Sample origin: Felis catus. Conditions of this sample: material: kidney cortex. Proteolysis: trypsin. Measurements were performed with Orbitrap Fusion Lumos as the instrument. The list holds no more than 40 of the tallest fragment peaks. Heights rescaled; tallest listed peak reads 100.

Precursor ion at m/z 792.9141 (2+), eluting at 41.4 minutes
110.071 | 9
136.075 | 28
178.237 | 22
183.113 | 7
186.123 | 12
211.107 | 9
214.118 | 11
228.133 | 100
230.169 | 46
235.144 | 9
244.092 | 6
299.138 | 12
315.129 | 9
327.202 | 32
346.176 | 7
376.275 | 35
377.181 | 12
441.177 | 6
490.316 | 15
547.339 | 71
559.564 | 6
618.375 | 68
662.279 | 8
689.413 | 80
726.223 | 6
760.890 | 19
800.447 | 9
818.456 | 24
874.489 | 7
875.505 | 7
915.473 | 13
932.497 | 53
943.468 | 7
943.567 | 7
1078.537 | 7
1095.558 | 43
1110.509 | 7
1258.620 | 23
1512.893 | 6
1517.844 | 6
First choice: INVYYNEAAGNK(tmt)
Confidence: high, 99%
Next best: n/a
Modifications: a TMT 6/10/11-plex tag on K12 | Backbone bonds with an ion: 10 of 11 | Protein match: Tubulin beta chain (TUBB2B, A0ABI7ZPD5)
Fragment matches:
* 376.275 = y1
* 490.316 = y2
* 547.339 = y3
* 618.375 = y4
* 689.413 = y5
* 818.456 = y6
* 932.497 = y7
* 1095.558 = y8
* 1258.620 = y9
* 228.133 = b2
* 327.202 = b3
* 800.447 = y6-H2O
* 915.473 = y7-NH3
* 1078.537 = y8-NH3
* 211.107 = b2-NH3
* 186.123 = int. NV-CO
* 214.118 = int. NV
* 244.092 = int. NE
* 315.129 = int. NEA
* 377.181 = int. NVY
* 441.177 = int. YYN
* 136.075 = immonium Y
* 230.169 = tag ion